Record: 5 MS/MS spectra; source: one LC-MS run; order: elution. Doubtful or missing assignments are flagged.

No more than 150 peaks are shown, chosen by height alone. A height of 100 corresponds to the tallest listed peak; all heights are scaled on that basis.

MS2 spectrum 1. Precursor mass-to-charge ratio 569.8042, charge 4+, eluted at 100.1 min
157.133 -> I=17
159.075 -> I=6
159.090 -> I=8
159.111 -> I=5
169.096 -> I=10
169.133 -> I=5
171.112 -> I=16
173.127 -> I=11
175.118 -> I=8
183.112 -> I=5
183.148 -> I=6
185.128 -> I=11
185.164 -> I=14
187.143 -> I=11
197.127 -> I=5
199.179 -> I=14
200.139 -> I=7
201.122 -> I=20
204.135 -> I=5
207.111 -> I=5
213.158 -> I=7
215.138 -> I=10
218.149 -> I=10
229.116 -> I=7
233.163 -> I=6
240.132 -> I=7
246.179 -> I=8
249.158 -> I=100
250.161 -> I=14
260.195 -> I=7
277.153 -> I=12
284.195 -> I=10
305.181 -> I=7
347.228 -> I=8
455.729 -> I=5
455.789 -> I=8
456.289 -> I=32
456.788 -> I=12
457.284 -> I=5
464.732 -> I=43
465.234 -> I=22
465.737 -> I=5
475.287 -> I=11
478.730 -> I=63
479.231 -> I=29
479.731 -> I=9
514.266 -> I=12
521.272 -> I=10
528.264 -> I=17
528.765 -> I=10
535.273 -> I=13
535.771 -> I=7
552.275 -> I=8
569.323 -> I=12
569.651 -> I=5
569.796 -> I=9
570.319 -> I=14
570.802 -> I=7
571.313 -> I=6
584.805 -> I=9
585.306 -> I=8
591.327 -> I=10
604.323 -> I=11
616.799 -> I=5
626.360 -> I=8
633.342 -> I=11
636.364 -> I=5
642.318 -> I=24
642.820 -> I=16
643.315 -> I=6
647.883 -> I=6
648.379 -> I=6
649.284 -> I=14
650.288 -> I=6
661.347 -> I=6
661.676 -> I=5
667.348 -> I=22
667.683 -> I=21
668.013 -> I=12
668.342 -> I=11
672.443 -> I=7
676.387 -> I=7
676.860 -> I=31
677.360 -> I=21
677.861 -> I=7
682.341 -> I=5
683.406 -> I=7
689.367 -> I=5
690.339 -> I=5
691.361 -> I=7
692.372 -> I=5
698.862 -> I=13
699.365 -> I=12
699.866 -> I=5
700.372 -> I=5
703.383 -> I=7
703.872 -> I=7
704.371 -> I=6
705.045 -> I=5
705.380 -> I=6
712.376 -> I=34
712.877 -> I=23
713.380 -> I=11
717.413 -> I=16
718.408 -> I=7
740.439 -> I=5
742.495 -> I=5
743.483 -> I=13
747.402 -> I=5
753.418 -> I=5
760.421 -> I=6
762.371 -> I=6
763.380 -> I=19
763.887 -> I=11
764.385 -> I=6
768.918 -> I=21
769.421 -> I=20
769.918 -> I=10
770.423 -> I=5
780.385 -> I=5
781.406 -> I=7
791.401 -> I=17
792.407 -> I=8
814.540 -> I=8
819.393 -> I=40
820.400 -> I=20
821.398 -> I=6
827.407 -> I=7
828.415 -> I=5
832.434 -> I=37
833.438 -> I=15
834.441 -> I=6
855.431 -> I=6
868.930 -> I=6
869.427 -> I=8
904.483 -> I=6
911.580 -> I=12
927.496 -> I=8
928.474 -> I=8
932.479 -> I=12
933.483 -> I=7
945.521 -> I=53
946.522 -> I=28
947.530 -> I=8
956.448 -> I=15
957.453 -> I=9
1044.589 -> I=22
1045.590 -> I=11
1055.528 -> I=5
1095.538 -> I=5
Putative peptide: YIFTERN(deam)GIHVIDLQ(deam)QTVK, probability 0.90
Formula: C103H162N26O32; Calculated monoisotopic mass: 2275.1848 Da; Mass error: +1.2 ppm; Bond coverage: 12 of 18; Precursor neutral mass: 2275.188 Da
Assigned peaks:
- 249.158: a2
- 945.521: y8
- 832.434: y7
- 946.522: y8+i
- 667.348: y17³⁺
- 1044.589: y9
- 667.683: y17³⁺+i
- 717.413: y6
- 833.438: y7+i
- 250.161: a2+i
- 277.153: b2
- 668.013: y17³⁺+2i
- 604.323: y5
- 1045.590: y9+i
- 475.287: y4
- 668.342: y17³⁺+3i
- 591.327: y10²⁺
- 569.796: precursor⁴⁺
- 927.496: y8-H2O
- 246.179: y2
- 947.530: y8+2i
- 347.228: y3
- 676.387: y12²⁺
- 834.441: y7+2i
- 705.380: y18³⁺+i
- 1095.538: b9
- 780.385: b13²⁺
- 616.799: b10²⁺
- 705.045: y18³⁺
- 457.284: y4-H2O

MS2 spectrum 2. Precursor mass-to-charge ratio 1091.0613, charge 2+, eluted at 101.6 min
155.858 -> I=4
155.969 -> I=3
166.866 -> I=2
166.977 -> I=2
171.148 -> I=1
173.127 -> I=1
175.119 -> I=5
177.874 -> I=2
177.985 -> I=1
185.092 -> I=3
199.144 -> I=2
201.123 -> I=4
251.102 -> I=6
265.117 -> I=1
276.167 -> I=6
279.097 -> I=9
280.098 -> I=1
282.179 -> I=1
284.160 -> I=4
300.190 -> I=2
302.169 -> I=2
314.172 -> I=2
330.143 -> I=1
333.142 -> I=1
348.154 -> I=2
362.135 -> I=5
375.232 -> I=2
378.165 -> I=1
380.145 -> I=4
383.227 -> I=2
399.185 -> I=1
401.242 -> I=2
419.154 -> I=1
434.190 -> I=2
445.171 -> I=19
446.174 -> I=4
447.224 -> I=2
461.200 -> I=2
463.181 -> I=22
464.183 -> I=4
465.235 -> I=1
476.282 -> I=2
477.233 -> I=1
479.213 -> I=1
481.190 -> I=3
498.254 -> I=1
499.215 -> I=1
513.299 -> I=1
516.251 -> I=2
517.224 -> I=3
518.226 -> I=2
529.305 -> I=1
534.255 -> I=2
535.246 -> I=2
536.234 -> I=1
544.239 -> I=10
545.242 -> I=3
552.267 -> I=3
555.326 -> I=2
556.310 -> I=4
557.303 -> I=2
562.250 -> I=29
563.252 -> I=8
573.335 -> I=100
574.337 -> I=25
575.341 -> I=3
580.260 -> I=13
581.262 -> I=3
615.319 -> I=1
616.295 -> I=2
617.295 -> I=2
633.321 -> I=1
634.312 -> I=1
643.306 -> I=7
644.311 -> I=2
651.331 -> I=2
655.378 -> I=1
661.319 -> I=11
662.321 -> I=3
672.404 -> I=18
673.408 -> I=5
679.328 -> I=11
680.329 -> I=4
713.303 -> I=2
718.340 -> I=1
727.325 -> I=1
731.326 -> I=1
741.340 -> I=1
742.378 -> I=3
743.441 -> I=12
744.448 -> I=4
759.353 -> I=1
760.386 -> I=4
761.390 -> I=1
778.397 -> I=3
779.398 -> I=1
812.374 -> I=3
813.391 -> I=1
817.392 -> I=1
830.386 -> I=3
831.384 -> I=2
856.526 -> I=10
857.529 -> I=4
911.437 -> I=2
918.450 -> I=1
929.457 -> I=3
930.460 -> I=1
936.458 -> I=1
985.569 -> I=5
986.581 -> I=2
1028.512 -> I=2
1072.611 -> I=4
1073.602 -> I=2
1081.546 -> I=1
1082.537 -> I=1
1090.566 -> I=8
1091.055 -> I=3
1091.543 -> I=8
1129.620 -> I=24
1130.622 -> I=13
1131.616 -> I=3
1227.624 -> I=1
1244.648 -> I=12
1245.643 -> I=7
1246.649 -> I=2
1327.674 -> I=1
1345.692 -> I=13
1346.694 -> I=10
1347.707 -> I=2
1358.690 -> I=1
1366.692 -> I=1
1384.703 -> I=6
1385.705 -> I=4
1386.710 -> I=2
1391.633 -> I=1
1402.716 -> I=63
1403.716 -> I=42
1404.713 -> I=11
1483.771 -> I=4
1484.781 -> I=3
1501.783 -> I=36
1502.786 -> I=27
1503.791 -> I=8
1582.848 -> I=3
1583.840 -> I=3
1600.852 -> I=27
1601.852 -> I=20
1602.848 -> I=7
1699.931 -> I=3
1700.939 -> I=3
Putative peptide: DYTTVVVGTDGSELAVPTVTR picked at isotope +1, probability 0.99
Formula: C94H154N24O35; Calculated monoisotopic mass: 2179.1008 Da; Bond coverage: 18 of 20; Precursor neutral mass: 2180.108 Da (M+1 peak)
Assigned peaks:
- 573.335: y5
- 1402.716: y14
- 1403.716: y14+i
- 1501.783: y15
- 562.250: b5-H2O
- 1600.852: y16
- 1502.786: y15+i
- 574.337: y5+i
- 1129.620: y11
- 463.181: b4-H2O
- 1601.852: y16+i
- 672.404: y6
- 1130.622: y11+i
- 1345.692: y13
- 580.260: b5
- 1244.648: y12
- 743.441: y7
- 679.328: b6
- 1404.713: y14+2i
- 661.319: b6-H2O
- 856.526: y8
- 1346.694: y13+i
- 279.097: b2
- 1503.791: y15+2i
- 563.252: b5-H2O+i
- 1602.848: y16+2i
- 1245.643: y12+i
- 251.102: a2
- 1384.703: y14-H2O
- 276.167: y2
- 362.135: b3-H2O
- 673.408: y6+i
- 985.569: y9
- 175.119: y1
- 1385.705: y14-H2O+i
- 380.145: b3
- 201.123: internal-TV
- 760.386: b7-H2O
- 284.160: internal-TTV-H2O
- 464.183: b4-H2O+i
- 556.310: y5-NH3
- 1483.771: y15-H2O
- 680.329: b6+i
- 857.529: y8+i
- 744.448: y7+i
- 662.321: b6-H2O+i
- 1582.848: y16-H2O
- 481.190: b4
- 778.397: b7
- 552.267: a5
- 1484.781: y15-H2O+i
- 581.262: b5+i
- 575.341: y5+2i
- 1583.840: y16-H2O+i
- 1699.931: y17
- 1131.616: y11+2i
- 1700.939: y17+i
- 986.581: y9+i
- 1246.649: y12+2i
- 300.190: internal-TVV
- 1347.707: y13+2i
- 401.242: internal-TTVV
- 199.144: internal-VV
- 1386.710: y14-H2O+2i
- 555.326: y5-H2O
- 314.172: internal-ELA
- 302.169: internal-TTV
- 476.282: y4
- 375.232: y3
- 651.331: a6
- 761.390: b7-H2O+i
- 173.127: internal-TV-CO
- 282.179: internal-TVV-H2O
- 918.450: b9-H2O
- 280.098: b2+i
- 1081.546: precursor-H2O²⁺
- 936.458: b9
- 779.398: b7+i
- 265.117: internal-YT
- 655.378: y6-NH3
- 465.235: internal-YTTV
- 1327.674: y13-H2O
- 1227.624: y12-NH3
- 171.148: internal-VV-CO

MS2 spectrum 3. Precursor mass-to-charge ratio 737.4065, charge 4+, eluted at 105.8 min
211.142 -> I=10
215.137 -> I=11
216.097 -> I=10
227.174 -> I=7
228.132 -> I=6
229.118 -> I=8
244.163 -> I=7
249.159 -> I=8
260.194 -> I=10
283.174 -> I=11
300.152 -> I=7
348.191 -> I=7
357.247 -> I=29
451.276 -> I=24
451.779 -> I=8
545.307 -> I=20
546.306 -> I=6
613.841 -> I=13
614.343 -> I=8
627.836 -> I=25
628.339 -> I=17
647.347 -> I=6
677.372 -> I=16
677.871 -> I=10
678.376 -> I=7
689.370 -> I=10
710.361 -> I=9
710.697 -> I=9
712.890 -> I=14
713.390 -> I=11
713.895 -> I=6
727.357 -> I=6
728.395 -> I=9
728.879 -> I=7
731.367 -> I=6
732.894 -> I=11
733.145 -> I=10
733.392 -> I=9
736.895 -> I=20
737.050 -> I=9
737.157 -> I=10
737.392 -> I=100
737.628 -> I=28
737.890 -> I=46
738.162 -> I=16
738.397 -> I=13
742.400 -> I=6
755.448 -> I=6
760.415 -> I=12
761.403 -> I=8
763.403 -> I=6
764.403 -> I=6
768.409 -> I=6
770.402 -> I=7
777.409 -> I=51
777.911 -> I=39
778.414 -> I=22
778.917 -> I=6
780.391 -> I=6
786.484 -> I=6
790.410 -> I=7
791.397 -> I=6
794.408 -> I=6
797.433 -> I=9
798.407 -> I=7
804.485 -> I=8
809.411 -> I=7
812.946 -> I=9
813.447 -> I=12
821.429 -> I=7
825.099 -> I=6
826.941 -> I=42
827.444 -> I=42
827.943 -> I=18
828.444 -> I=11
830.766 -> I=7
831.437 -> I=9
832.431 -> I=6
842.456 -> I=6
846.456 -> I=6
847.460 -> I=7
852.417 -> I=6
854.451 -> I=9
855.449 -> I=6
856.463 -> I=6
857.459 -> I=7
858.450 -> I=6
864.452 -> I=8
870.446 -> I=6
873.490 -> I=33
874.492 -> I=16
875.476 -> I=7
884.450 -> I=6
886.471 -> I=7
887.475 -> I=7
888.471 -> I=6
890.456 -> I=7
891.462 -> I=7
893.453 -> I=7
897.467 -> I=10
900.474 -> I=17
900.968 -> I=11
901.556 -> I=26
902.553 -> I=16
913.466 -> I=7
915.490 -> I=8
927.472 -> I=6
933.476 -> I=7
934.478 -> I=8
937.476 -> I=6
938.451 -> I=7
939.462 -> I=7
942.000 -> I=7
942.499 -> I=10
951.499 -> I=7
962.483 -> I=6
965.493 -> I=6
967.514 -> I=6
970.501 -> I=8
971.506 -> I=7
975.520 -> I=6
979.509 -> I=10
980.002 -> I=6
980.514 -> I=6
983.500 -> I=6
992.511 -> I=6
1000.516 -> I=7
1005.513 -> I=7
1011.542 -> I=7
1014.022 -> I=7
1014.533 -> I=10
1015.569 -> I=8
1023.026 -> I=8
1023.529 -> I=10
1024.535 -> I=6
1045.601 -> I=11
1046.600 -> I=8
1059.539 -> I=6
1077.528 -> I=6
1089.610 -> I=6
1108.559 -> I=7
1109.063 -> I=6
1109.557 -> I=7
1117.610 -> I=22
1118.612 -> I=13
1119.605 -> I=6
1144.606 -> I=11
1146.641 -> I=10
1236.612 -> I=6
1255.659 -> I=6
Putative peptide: IQRFLSQPFHVAEVFTGSPGKYVPLK picked at isotope +1, probability 0.99
Formula: C140H213N35O35; Calculated monoisotopic mass: 2944.5963 Da; Bond coverage: 17 of 25; Precursor neutral mass: 2945.597 Da (M+1 peak)
Assigned peaks:
- 777.409: b13²⁺
- 827.444: b14²⁺+i
- 826.941: b14²⁺
- 777.911: b13²⁺+i
- 873.490: b7
- 357.247: y3
- 901.556: y8
- 627.836: b10²⁺
- 451.276: y8²⁺
- 778.414: b13²⁺+2i
- 1117.610: b9
- 545.307: b4
- 827.943: b14²⁺+2i
- 628.339: b10²⁺+i
- 900.474: b15²⁺
- 874.492: b7+i
- 902.553: y8+i
- 677.372: b11²⁺
- 712.890: b12²⁺
- 1118.612: b9+i
- 732.894: precursor-NH3⁴⁺
- 1045.601: y10
- 713.390: b12²⁺+i
- 900.968: b15²⁺+i
- 828.444: b14²⁺+3i
- 1144.606: y21²⁺
- 283.174: internal-PGK
- 677.871: b11²⁺+i
- 1014.533: b18-H2O²⁺+i
- 737.157: precursor⁴⁺
- 979.509: b17²⁺
- 1023.529: b18²⁺+i
- 211.142: internal-PL
- 216.097: internal-SQ
- 942.499: b16-NH3²⁺
- 1146.641: y11
- 260.194: y2
- 733.145: precursor-NH3⁴⁺+i
- 733.392: precursor-NH3⁴⁺+2i
- 728.395: b6-NH3
- 1023.026: b18²⁺
- 970.501: b17-H2O²⁺
- 804.485: y7
- 451.779: y8²⁺+i
- 1046.600: y10+i
- 229.118: internal-EV
- 761.403: y14²⁺
- 678.376: b11²⁺+2i
- 1014.022: b18-H2O²⁺
- 942.000: b16-H2O²⁺
- 891.462: b15-H2O²⁺
- 830.766: b22³⁺
- 300.152: internal-VAE
- 348.191: internal-FLS
- 1089.610: a9
- 546.306: b4+i
- 778.917: b13²⁺+3i
- 1119.605: b9+2i
- 713.895: b12²⁺+2i
- 980.002: b17²⁺+i
- 768.409: b13-H2O²⁺
- 763.403: y21³⁺
- 846.456: y16²⁺

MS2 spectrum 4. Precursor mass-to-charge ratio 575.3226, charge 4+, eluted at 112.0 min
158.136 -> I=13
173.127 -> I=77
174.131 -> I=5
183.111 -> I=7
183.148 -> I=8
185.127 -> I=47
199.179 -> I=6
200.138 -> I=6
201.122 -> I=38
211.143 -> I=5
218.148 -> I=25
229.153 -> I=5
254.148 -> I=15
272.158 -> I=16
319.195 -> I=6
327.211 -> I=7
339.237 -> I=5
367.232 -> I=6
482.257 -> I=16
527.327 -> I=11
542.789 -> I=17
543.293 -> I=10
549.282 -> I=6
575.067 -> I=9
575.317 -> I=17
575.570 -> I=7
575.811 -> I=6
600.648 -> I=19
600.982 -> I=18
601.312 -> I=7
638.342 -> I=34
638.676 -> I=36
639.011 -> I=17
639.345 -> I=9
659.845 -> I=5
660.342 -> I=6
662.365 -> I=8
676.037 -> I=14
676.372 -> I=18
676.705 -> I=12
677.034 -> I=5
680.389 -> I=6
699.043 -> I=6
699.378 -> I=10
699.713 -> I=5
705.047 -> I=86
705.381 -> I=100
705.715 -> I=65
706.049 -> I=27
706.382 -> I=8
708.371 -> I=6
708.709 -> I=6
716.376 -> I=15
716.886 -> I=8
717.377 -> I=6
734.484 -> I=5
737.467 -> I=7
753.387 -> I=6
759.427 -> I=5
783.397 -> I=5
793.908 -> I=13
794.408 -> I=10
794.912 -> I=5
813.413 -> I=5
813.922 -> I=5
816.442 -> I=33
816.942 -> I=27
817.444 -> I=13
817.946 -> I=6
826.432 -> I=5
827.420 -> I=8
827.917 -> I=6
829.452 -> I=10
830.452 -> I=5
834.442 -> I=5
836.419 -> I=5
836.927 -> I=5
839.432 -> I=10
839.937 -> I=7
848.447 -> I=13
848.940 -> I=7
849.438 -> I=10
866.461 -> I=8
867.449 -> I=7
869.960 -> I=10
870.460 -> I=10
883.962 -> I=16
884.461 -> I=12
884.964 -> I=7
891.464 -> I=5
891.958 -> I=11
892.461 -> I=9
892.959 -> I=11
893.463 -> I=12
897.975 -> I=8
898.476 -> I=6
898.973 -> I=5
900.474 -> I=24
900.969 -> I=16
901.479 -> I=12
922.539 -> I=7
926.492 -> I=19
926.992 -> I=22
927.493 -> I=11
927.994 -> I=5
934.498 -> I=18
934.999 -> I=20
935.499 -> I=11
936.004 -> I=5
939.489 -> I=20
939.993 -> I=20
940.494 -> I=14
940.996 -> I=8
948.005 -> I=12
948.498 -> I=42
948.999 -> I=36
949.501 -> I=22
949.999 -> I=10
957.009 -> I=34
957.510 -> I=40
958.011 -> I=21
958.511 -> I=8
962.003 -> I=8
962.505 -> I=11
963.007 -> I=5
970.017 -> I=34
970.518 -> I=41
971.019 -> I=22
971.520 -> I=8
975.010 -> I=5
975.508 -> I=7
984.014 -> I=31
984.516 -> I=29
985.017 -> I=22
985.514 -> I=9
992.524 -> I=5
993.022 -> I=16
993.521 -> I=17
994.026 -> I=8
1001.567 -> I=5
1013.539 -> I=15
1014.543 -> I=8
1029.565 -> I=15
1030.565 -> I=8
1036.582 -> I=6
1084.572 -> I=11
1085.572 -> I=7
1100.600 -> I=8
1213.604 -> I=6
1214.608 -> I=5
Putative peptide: AISLIGRPLYEAFIRDYTAK picked at isotope +1, probability 0.99
Formula: C107H169N27O29; Calculated monoisotopic mass: 2296.2580 Da; Bond coverage: 13 of 19; Precursor neutral mass: 2297.261 Da (M+1 peak)
Assigned peaks:
- 705.381: y18³⁺+i
- 705.047: y18³⁺
- 705.715: y18³⁺+2i
- 185.127: b2
- 948.498: y16-NH3²⁺
- 957.510: y16²⁺+i
- 201.122: y2-NH3
- 948.999: y16-NH3²⁺+i
- 638.676: y16³⁺+i
- 638.342: y16³⁺
- 957.009: y16²⁺
- 706.049: y18³⁺+3i
- 218.148: y2
- 900.474: y15²⁺
- 949.501: y16-NH3²⁺+2i
- 958.011: y16²⁺+2i
- 600.648: y15³⁺
- 600.982: y15³⁺+i
- 676.372: y17³⁺+i
- 575.317: precursor⁴⁺+i
- 639.011: y16³⁺+2i
- 542.789: y9²⁺
- 900.969: y15²⁺+i
- 482.257: y4
- 272.158: b3
- 254.148: b3-H2O
- 1013.539: y8
- 676.037: y17³⁺
- 793.908: y13²⁺
- 676.705: y17³⁺+2i
- 893.463: y15-NH3²⁺+3i
- 901.479: y15²⁺+2i
- 948.005: y16-H2O²⁺
- 892.959: y15-NH3²⁺+2i
- 1084.572: y9
- 891.958: y15-NH3²⁺
- 543.293: y9²⁺+i
- 794.408: y13²⁺+i
- 849.438: y7-NH3
- 949.999: y16-NH3²⁺+3i
- 892.461: y15-NH3²⁺+i
- 575.067: precursor⁴⁺
- 639.345: y16³⁺+3i
- 866.461: y7
- 183.148: internal-PL-CO
- 1014.543: y8+i
- 958.511: y16²⁺+3i
- 601.312: y15³⁺+2i
- 1085.572: y9+i
- 327.211: internal-IGR
- 575.570: precursor⁴⁺+2i
- 200.138: y2-H2O
- 319.195: y3
- 1213.604: y10
- 753.387: y6
- 367.232: b4-H2O
- 794.912: y13²⁺+2i
- 211.143: internal-PL
- 891.464: y15-H2O²⁺
- 677.034: y17³⁺+3i
- 1214.608: y10+i

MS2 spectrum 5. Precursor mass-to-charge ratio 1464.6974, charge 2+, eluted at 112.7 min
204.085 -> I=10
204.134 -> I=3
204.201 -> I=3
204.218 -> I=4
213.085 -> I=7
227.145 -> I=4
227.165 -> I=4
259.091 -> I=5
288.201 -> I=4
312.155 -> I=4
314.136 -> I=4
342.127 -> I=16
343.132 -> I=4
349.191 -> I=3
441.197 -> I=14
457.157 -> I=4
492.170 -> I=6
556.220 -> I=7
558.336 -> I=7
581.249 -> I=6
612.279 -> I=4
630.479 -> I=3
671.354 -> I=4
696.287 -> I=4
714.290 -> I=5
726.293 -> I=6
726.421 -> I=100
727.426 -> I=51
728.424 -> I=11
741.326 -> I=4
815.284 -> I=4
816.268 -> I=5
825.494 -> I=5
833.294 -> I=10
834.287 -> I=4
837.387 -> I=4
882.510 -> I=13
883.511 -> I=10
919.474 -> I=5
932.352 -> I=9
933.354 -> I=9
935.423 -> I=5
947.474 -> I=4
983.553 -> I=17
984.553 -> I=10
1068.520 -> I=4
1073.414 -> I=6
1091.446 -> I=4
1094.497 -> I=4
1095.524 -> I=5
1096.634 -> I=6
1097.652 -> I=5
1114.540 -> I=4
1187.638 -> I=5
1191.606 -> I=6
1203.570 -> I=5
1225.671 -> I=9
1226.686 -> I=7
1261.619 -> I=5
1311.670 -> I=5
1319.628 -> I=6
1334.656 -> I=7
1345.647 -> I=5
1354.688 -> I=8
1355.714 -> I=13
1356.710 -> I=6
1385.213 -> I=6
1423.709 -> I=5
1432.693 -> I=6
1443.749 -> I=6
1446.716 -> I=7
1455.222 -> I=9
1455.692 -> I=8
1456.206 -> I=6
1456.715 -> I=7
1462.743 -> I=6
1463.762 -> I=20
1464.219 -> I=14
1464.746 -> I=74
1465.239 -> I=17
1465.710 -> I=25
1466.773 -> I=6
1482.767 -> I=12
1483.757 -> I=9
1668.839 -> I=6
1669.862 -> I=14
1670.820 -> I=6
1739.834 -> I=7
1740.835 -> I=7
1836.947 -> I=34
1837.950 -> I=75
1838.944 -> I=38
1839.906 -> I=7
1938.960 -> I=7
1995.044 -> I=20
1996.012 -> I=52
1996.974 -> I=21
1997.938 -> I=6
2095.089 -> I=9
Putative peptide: DFNDPDEVGTPAWQEELTGVPAAQAIR picked at isotope +2, probability 0.80; alternatively DFNDPDEVGTPAWQ(deam)EELTGVPAAQAIR picked at isotope +1, probability 0.20
Deamidation and a 13C precursor both add about 1 Da.
Precursor neutral mass: 2927.380 Da (M+2 peak)
Assigned peaks (best match):
- 726.421: y7
- 1837.950: y17+i
- 727.426: y7+i
- 1838.944: y17+2i
- 1836.947: y17
- 1995.044: y19
- 983.553: y10
- 342.127: internal-PDE
- 441.197: internal-PDEV
- 882.510: y9
- 1482.767: y14
- 728.424: y7+2i
- 984.553: y10+i
- 833.294: b7
- 883.511: y9+i
- 932.352: b8
- 1225.671: y12
- 933.354: b8+i
- 558.336: y5
- 1668.839: y15
- 1096.634: y11
- 492.170: b4
- 1073.414: b10-NH3
- 825.494: y8
- 816.268: b7-NH3
- 815.284: b7-H2O
- 288.201: y2
- 343.132: internal-PDE+i

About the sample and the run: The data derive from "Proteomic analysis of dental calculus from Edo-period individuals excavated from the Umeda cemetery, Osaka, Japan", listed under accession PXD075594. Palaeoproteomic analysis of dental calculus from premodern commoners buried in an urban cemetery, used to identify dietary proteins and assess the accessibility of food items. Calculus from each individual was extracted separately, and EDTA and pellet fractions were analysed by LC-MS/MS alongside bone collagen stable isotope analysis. Recorded for this sample: organism: Homo sapiens; material: dental calculus (archaeological). Protease: trypsin. MS2 spectra: HCD, acquired on Q Exactive Plus.